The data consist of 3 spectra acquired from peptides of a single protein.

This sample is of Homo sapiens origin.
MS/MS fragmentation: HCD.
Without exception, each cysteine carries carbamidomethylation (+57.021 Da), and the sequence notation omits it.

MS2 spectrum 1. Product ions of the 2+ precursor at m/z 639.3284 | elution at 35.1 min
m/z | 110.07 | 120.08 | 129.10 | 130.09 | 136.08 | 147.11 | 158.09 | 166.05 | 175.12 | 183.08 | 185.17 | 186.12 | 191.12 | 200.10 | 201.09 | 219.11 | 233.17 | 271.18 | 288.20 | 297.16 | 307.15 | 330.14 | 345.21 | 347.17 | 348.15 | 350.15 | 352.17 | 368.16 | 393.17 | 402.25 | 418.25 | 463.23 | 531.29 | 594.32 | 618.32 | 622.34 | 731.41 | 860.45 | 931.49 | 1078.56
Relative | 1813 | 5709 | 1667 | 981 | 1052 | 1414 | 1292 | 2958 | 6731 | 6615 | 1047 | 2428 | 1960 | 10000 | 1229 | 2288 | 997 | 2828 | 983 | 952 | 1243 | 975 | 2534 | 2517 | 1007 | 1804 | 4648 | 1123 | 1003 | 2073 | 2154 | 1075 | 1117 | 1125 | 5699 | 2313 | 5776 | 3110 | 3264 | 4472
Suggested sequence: AQFAEISENLR (confidence 0.99)
Annotation: {"b2": 200.10, "y1": 175.12, "b2-NH3": 183.08, "y6": 731.41, "immonium F": 120.08, "y5": 618.32, "y9": 1078.56, "y8": 931.49, "y7": 860.45, "y2-NH3": 271.18, "b3": 347.17, "int FA": 219.11, "y3": 402.25, "int FA-CO": 191.12, "y1-NH3": 158.09, "int AE": 201.09, "y4": 531.29, "y2": 288.20, "b3-NH3": 330.14}

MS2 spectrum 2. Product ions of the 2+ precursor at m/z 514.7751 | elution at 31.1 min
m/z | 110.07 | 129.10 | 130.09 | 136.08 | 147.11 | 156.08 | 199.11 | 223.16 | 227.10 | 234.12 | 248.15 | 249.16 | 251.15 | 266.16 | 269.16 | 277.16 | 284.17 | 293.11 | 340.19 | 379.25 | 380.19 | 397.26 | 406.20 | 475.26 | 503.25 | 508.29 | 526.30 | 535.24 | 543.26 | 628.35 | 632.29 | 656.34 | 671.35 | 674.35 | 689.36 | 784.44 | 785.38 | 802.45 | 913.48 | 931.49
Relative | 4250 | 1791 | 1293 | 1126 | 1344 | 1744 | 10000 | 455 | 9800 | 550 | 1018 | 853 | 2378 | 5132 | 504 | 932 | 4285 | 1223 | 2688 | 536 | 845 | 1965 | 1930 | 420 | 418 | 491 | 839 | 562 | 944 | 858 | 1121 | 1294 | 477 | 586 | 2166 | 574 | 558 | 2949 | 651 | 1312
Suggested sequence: PELYEIHK (confidence 0.99)
Annotation: {"a2": 199.11, "b2": 227.10, "y2-H2O": 266.16, "y2": 284.17, "immonium H": 110.07, "y6": 802.45, "b3": 340.19, "int IH": 251.15, "y5": 689.36, "y3": 397.26, "int ELY": 406.20, "y1-H2O": 129.10, "y1": 147.11, "y7": 931.49, "y1-NH3": 130.09, "int YE": 293.11, "immonium Y": 136.08, "b5": 632.29, "int YEIH": 543.26, "int LY": 277.16, "int LY-CO": 249.16, "int EIH": 380.19, "y4": 526.30, "y7-H2O": 913.48, "y6-H2O": 784.44, "int ELYE": 535.24, "y3-H2O": 379.25, "y4-H2O": 508.29, "y5-H2O": 671.35, "int IH-CO": 223.16, "a4": 475.26, "b4": 503.25}

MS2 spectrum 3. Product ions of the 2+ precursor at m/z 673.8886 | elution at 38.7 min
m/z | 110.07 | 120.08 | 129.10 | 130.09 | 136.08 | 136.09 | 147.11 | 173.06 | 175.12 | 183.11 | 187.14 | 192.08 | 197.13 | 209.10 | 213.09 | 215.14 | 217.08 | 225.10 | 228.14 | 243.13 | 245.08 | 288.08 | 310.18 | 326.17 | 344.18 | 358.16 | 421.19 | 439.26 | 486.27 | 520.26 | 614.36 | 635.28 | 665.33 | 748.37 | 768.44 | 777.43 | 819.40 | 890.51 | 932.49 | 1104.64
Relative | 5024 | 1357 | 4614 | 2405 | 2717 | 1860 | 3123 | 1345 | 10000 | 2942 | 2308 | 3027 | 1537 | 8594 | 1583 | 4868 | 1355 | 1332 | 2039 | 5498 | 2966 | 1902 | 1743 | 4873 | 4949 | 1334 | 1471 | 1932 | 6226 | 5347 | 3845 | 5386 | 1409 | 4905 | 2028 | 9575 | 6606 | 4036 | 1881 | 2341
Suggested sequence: LETLLYKPVDR (confidence 0.99)
Annotation: {"y1": 175.12, "y6": 777.43, "y4": 486.27, "b2": 243.13, "b3": 344.18, "b3-H2O": 326.17, "a2": 215.14, "y7": 890.51, "y5": 614.36, "immonium Y": 136.08, "y9": 1104.64, "b4-H2O": 439.26, "int PV": 197.13}

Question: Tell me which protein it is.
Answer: Breakpoint cluster region protein (BCR, P11274).

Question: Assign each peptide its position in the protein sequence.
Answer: PELYEIHK (551-558), AQFAEISENLR (613-623), LETLLYKPVDR (639-649).

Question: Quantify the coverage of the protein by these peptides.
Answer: 30 of 1271 residues covered (2%).